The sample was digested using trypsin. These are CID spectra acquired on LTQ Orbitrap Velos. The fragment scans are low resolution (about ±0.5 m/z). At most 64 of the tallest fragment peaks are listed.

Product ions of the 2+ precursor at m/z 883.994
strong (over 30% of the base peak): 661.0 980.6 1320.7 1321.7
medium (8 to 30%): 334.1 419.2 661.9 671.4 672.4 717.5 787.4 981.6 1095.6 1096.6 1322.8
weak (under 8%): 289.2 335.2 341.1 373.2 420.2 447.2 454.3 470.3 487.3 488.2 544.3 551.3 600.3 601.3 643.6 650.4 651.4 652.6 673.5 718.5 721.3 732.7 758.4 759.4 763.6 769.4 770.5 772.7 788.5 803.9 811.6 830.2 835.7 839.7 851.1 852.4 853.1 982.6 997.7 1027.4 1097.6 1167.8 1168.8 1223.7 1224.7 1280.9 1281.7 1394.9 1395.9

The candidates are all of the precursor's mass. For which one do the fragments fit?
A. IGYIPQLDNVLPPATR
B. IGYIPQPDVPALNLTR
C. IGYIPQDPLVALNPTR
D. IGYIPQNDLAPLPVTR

It is C, IGYIPQDPLVALNPTR. Matches among the b and y ions: 10 for A, 10 for B, 20 for C and 10 for D.

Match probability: 0.99
Fragment assignments: 334.1 [b(3)], 373.2 [y(3)], 419.2 [a(4)], 447.2 [b(4)], 487.3 [y(4)], 488.2 [y(4) M+1], 600.3 [y(5)], 601.3 [y(5) M+1], 661.0 [y(12)^2+], 671.4 [y(6)], 672.4 [b(6)], 673.5 [b(6) M+1], 717.5 [y(13)^2+], 769.4 [b(7)-18], 770.5 [y(7)], 787.4 [b(7)], 788.5 [b(7) M+1], 980.6 [y(9)], 981.6 [y(9) M+1], 1095.6 [y(10)], 1096.6 [b(10)], 1097.6 [b(10) M+1], 1280.9 [b(12)], 1281.7 [b(12) M+1], 1320.7 [y(12)], 1321.7 [y(12) M+1], 1394.9 [b(13)], 1395.9 [b(13) M+1]